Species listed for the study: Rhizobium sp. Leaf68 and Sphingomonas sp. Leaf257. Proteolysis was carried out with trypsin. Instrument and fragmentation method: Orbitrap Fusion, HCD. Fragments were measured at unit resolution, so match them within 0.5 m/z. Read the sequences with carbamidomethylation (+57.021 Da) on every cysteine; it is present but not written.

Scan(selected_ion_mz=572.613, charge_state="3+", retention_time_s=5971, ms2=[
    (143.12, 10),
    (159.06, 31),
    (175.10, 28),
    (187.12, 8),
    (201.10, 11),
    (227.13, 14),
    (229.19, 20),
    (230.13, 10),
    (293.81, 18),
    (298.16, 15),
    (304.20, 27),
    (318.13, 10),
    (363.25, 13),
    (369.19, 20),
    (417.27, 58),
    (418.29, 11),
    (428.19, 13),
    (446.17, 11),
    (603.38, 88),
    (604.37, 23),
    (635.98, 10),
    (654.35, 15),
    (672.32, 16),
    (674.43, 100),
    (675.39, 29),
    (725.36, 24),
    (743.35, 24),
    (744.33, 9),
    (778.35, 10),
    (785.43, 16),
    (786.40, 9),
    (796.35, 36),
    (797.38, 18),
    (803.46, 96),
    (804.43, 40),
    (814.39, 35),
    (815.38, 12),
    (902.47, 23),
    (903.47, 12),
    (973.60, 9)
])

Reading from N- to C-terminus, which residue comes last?
R, arginine.

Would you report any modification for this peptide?
No, none to report.

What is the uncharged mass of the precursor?
Multiplying (m/z − 1.00728) by 3 gives a neutral mass of 1714.817 Da.

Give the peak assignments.
y1 at 175.10 | y2 at 304.20 | y3 at 417.27 | y4 at 603.38 | y5 at 674.43 | y6 at 803.46 | y7 at 902.47 | y8 at 973.60 | y11++ at 635.98 | b5 at 446.17 | b7 at 672.32 | b8 at 743.35 | b9 at 814.39 | b5-H2O at 428.19 | b7-H2O at 654.35 | b8-H2O at 725.36 | b8-H2O++ at 363.25 | b9-H2O at 796.35 | y6-H2O or y14-H2O++ at 785.43 | imm(W) at 159.06 | y3 M+1 at 418.29 | y4 M+1 at 604.37 | y5 M+1 at 675.39 | b8 M+1 at 744.33 | b9-H2O M+1 at 797.38 | y6 M+1 at 804.43 | b9 M+1 at 815.38 | y7 M+1 at 903.47

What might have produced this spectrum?
AGTTDPEAAVEAWLER
Match confidence: very strong

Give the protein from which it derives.
NAD-glutamate dehydrogenase (N4G62_04410, A0ABU5LNH3, Sphingomonas sanguinis), residues 1475 to 1490.

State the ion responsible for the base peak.
At m/z 674.43 the ion is y5, which denotes the last 5 residues (AWLER), charge 1+.

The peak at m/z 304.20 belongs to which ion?
The ion at m/z 304.20 is y2, corresponding to the last 2 residues (ER), charge 1+.

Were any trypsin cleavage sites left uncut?
Zero.